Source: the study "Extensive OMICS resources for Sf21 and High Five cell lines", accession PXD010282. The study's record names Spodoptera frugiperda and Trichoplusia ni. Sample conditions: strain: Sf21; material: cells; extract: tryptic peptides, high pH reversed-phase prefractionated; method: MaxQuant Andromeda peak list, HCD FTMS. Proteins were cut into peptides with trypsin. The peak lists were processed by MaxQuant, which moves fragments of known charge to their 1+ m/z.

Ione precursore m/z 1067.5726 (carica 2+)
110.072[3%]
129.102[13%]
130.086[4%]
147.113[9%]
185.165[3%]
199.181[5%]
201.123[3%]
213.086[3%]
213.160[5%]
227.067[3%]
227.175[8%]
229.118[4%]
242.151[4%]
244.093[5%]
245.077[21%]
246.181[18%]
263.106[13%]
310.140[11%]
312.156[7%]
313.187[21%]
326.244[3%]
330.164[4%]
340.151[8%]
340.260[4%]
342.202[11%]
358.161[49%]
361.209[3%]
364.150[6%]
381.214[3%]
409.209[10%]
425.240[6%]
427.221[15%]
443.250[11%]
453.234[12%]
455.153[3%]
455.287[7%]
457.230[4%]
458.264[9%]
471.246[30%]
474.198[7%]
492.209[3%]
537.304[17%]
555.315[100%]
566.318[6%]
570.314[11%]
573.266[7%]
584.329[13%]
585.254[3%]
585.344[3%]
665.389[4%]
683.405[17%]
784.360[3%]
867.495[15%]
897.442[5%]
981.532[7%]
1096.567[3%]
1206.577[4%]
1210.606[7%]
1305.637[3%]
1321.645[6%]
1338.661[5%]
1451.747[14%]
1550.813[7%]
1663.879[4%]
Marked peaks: 147.113 is y1 +K; 246.181 is y2 +V; 361.209 is y3 +D; 458.264 is y4 +P; 555.315 is y5 +P; 867.495 is y8 +PSK; 981.532 is y9 +N; 1096.567 is y10 +D; 1210.606 is y11 +N; 1338.661 is y12 +Q; 1550.813 is y14 +VL; 245.077 is b2 +ED; 358.161 is b3 +L; 471.246 is b4 +I; 584.329 is b5 +L; 683.405 is b6 +V; 1451.747 is b13; 129.102 is y1-H2O; 130.086 is y1-NH3; 537.304 is y5-H2O; 1321.645 is y12-NH3; 227.067 is b2-H2O; 340.151 is b3-H2O; 453.234 is b4-H2O; 566.318 is b5-H2O; 665.389 is b6-H2O; 330.164 is a3; 443.250 is a4; 185.165 is int. LV-CO; 199.181 is int. LI-CO; 201.123 is int. DL-CO; 213.086 is int. PD; 213.160 is int. LV; 227.175 is int. LI; 229.118 is int. DL; 242.151 is int. LQ; 310.140 is int. PPD; 312.156 is int. PDV; 313.187 is int. PSK; 326.244 is int. ILV; 340.260 is int. LIL; 342.202 is int. DLI; 409.209 is int. PPDV; 455.287 is int. DLIL
Proposed peptide: EDLILVLQNDNPSKPPDVK 0.99
Cleavages seen: 16 of 18; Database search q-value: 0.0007; Measured neutral mass: 2133.131 Da